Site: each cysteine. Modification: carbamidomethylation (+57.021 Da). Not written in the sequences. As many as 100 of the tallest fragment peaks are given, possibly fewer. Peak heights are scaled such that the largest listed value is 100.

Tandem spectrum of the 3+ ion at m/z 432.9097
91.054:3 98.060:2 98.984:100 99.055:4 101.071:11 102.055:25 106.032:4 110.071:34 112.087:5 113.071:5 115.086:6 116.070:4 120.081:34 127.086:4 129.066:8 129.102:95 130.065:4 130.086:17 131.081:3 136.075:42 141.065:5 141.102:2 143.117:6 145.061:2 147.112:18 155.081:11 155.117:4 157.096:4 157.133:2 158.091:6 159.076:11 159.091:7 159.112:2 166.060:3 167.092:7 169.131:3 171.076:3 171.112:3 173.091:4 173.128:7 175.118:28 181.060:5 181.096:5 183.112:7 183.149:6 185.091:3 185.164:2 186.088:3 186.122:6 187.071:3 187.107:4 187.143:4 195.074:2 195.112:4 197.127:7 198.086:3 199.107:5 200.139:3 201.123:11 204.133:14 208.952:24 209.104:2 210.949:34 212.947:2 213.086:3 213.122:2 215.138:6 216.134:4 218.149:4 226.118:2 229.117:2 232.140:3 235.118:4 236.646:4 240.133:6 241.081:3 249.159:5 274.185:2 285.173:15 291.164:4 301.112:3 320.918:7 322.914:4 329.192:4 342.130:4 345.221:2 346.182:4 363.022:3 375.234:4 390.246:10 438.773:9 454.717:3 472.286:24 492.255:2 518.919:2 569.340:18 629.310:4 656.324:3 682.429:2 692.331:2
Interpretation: LKEEEVPPTVR
Posterior probability: 90%
Modified residues: none | Molecular formula: C57H97N15O19 | Matched intensity: 15% | Backbone bonds with an ion: 6 of 10 | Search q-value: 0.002 | Measured neutral mass: 1295.707 Da
Fragment annotation: 102.055 is E immonium, 112.087 is R-NH3 immonium, 158.091 is y1-NH3, 175.118 is y1, 236.646 is y4^2, 274.185 is y2, 285.173 is y5^2, 375.234 is y3, 472.286 is y4, 569.340 is y5, 629.310 is b5

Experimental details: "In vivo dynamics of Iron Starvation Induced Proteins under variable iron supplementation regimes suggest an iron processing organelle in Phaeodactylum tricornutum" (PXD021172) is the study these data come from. Sample: Phaeodactylum tricornutum. The sample: material: cells. Proteins were digested with trypsin. For these measurements the instrument was Q Exactive Plus.